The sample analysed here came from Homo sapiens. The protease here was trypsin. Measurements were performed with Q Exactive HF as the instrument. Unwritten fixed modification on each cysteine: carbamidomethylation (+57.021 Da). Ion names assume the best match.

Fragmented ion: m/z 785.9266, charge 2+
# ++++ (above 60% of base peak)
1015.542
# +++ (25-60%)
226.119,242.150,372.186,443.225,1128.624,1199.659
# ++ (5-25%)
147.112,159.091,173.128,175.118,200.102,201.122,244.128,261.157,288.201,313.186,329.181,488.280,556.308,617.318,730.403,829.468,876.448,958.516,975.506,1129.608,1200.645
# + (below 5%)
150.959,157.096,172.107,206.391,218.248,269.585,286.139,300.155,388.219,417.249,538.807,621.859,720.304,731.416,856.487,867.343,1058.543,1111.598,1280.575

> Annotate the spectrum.
173.128 [a2+], 175.118 [y1+], 201.122 [b2+], 242.150 [internal-QI], 288.201 [y2+], 329.181 [b3+], 443.225 [b4+], 556.308 [b5+], 1015.542 [y8+], 1111.598 [y9-NH3+], 1128.624 [y9+]

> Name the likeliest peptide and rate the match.
LSQNIEILEDQIR
Estimated confidence: 0.99